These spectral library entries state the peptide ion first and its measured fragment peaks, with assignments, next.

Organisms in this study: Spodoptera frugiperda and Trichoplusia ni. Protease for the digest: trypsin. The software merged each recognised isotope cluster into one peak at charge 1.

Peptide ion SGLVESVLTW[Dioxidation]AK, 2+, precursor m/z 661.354
mz 110.072 abund 91
mz 120.081 abund 412
mz 129.102 abund 161 y1-H2O
mz 130.086 abund 90 y1-NH3
mz 136.076 abund 160
mz 143.118 abund 39 internal GL-CO
mz 145.061 abund 71 b2
mz 147.113 abund 140 y1
mz 171.113 abund 47 internal GL
mz 174.054 abund 46
mz 175.119 abund 111
mz 185.128 abund 38
mz 185.165 abund 162 internal LV-CO
mz 187.108 abund 48 internal SV
mz 189.087 abund 34 internal ES-CO
mz 197.129 abund 41 internal LT-H2O
mz 199.071 abund 53 internal ES-H2O
mz 199.181 abund 43
mz 200.138 abund 38 y2-H2O
mz 201.123 abund 148 y2-NH3
mz 213.123 abund 152
mz 213.159 abund 79 internal LV
mz 215.139 abund 96 internal LT
mz 217.082 abund 84 internal ES
mz 218.150 abund 96 y2
mz 219.150 abund 33
mz 227.175 abund 34
mz 229.118 abund 171 internal VE
mz 230.150 abund 57 a3
mz 233.165 abund 36
mz 237.123 abund 42
mz 240.134 abund 39 b3-H2O
mz 243.133 abund 40
mz 249.123 abund 32
mz 253.094 abund 41
mz 258.145 abund 1000 b3
mz 298.139 abund 137 internal VES-H2O
mz 300.192 abund 40 internal SVL
mz 312.188 abund 32
mz 316.150 abund 125 internal VES
mz 320.124 abund 85 internal TW[Dioxidation]
mz 329.218 abund 90 a4
mz 357.213 abund 94 b4
mz 383.229 abund 37
mz 387.186 abund 45
mz 391.159 abund 76 internal TW[Dioxidation]A
mz 415.199 abund 55 internal LTW[Dioxidation]-H2O
mz 419.192 abund 206 y3-NH3
mz 426.231 abund 48
mz 433.209 abund 42 internal LTW[Dioxidation]
mz 436.219 abund 223 y3
mz 458.261 abund 38
mz 504.244 abund 56 internal LTW[Dioxidation]A
mz 537.267 abund 467 y4
mz 539.184 abund 32
mz 539.306 abund 54
mz 632.341 abund 44 y5-H2O
mz 638.374 abund 37
mz 650.351 abund 425 y5
mz 749.420 abund 136 y6
mz 836.450 abund 424 y7
mz 947.484 abund 145 y8-H2O
mz 965.492 abund 470 y8
mz 1064.562 abund 236 y9
Certainty: probable

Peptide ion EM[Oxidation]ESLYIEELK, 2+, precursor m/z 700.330
mz 110.072 abund 438
mz 120.081 abund 1000
mz 129.102 abund 639 y1-H2O
mz 130.086 abund 279 y1-NH3
mz 131.082 abund 308
mz 136.076 abund 572 immonium Y
mz 147.113 abund 563 y1
mz 159.077 abund 311
mz 167.082 abund 413
mz 173.129 abund 105
mz 175.119 abund 401
mz 183.056 abund 111
mz 185.092 abund 119
mz 185.165 abund 128
mz 187.108 abund 116
mz 187.144 abund 149
mz 195.076 abund 521
mz 196.061 abund 273
mz 197.128 abund 116
mz 199.072 abund 112
mz 201.123 abund 138
mz 207.113 abund 374
mz 213.087 abund 262 b2-CH4SO
mz 215.139 abund 193
mz 228.098 abund 205
mz 228.134 abund 111
mz 235.106 abund 127
mz 243.134 abund 181
mz 246.108 abund 140
mz 249.160 abund 148
mz 259.074 abund 843 b2-H2O
mz 260.197 abund 370 y2
mz 277.086 abund 167 b2
mz 277.154 abund 174
mz 312.159 abund 119
mz 312.193 abund 158
mz 324.119 abund 183
mz 329.192 abund 115
mz 358.162 abund 107
mz 371.231 abund 217 y3-H2O
mz 372.179 abund 235 internal IEE
mz 388.117 abund 156 b3-H2O
mz 389.240 abund 236 y3
mz 393.139 abund 104
mz 400.230 abund 119
mz 457.139 abund 348
mz 475.151 abund 156 b4-H2O
mz 518.283 abund 404 y4
mz 535.243 abund 135 internal YIEE
mz 547.301 abund 215
mz 557.376 abund 107
mz 631.370 abund 280 y5
mz 646.369 abund 243
mz 759.386 abund 167
mz 761.397 abund 205
mz 794.431 abund 400 y6
mz 876.423 abund 160
mz 877.423 abund 248
mz 907.519 abund 162 y7
mz 994.546 abund 208 y8
mz 1005.465 abund 367
mz 1036.478 abund 118
mz 1123.595 abund 158 y9
mz 1240.573 abund 161
Certainty: probable

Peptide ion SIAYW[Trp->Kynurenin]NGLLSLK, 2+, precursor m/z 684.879
mz 120.045 abund 10
mz 120.081 abund 27
mz 128.107 abund 41
mz 129.102 abund 50 y1-H2O
mz 130.086 abund 47 y1-NH3
mz 136.076 abund 262 immonium Y
mz 146.060 abund 28
mz 147.113 abund 95 y1
mz 163.086 abund 18
mz 172.072 abund 10 internal NG
mz 173.129 abund 1000 a2
mz 174.055 abund 57
mz 181.097 abund 25
mz 185.165 abund 20
mz 187.107 abund 13
mz 191.082 abund 11
mz 197.128 abund 10
mz 199.180 abund 13
mz 201.123 abund 494 b2
mz 203.103 abund 13
mz 207.113 abund 170 internal AY-CO
mz 227.139 abund 14
mz 231.098 abund 12
mz 235.107 abund 54 internal AY
mz 249.160 abund 24
mz 260.197 abund 48 y2
mz 270.087 abund 18
mz 272.160 abund 200 b3
mz 285.156 abund 60 internal NGL
mz 305.125 abund 13 internal W[Trp->Kynurenin]N
mz 326.170 abund 12
mz 346.125 abund 14
mz 347.229 abund 137 y3
mz 353.218 abund 14
mz 354.144 abund 32 internal YW[Trp->Kynurenin]
mz 362.146 abund 10 internal W[Trp->Kynurenin]NG
mz 398.241 abund 18 internal NGLL
mz 412.200 abund 11
mz 430.209 abund 10
mz 440.191 abund 14
mz 440.254 abund 11
mz 442.304 abund 12 y4-H2O
mz 458.202 abund 22
mz 460.314 abund 98 y4
mz 467.261 abund 11
mz 475.232 abund 13 internal W[Trp->Kynurenin]NGL
mz 573.396 abund 24 y5
mz 580.232 abund 20
mz 619.469 abund 10
mz 630.419 abund 85 y6
mz 640.305 abund 15
mz 653.767 abund 14
mz 664.312 abund 13
mz 727.435 abund 17 y7-NH3
mz 744.461 abund 149 y7
mz 899.499 abund 19
mz 917.512 abund 63 y8-NH3
mz 934.535 abund 125 y8
mz 1079.581 abund 13 y9-H2O
mz 1097.599 abund 86 y9
mz 1151.617 abund 15 y10-NH3
mz 1168.636 abund 120 y10
mz 1606.802 abund 13
Certainty: probable

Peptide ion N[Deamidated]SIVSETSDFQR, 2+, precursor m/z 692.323
mz 110.072 abund 46
mz 120.081 abund 440 immonium F
mz 129.066 abund 33
mz 129.102 abund 136
mz 130.086 abund 90
mz 136.076 abund 77
mz 136.087 abund 46
mz 147.113 abund 163
mz 157.061 abund 45
mz 173.128 abund 42 internal SI-CO
mz 175.072 abund 55 a2
mz 175.119 abund 219 y1
mz 183.149 abund 54
mz 185.056 abund 58 b2-H2O
mz 185.092 abund 38
mz 185.165 abund 130 internal IV-CO
mz 187.108 abund 33 internal VS
mz 201.123 abund 40 internal SI
mz 203.066 abund 146 b2
mz 203.118 abund 70
mz 212.103 abund 33
mz 213.160 abund 53 internal IV
mz 214.086 abund 546
mz 227.103 abund 57
mz 231.113 abund 91
mz 242.150 abund 35
mz 246.181 abund 42
mz 249.091 abund 67
mz 258.144 abund 60
mz 270.145 abund 122
mz 271.127 abund 63
mz 277.085 abund 52
mz 286.151 abund 47 y2-NH3
mz 288.155 abund 73 a3
mz 295.111 abund 165
mz 298.140 abund 557 b3-H2O
mz 316.150 abund 252 b3
mz 341.145 abund 29
mz 345.155 abund 73
mz 369.213 abund 38
mz 387.224 abund 50 a4
mz 388.258 abund 47
mz 409.154 abund 35
mz 415.216 abund 29 b4
mz 433.219 abund 30 y3-NH3
mz 450.246 abund 341 y3
mz 551.318 abund 52
mz 565.274 abund 55 y4
mz 638.351 abund 59
mz 652.304 abund 145 y5
mz 679.367 abund 50
mz 686.313 abund 33
mz 751.435 abund 49
mz 753.352 abund 294 y6
mz 864.381 abund 48 y7-H2O
mz 882.394 abund 184 y7
mz 899.535 abund 29
mz 951.412 abund 105 y8-H2O
mz 969.427 abund 1000 y8
mz 977.529 abund 130
mz 1050.481 abund 59 y9-H2O
mz 1068.495 abund 456 y9
mz 1091.572 abund 56
mz 1109.671 abund 34
Certainty: confident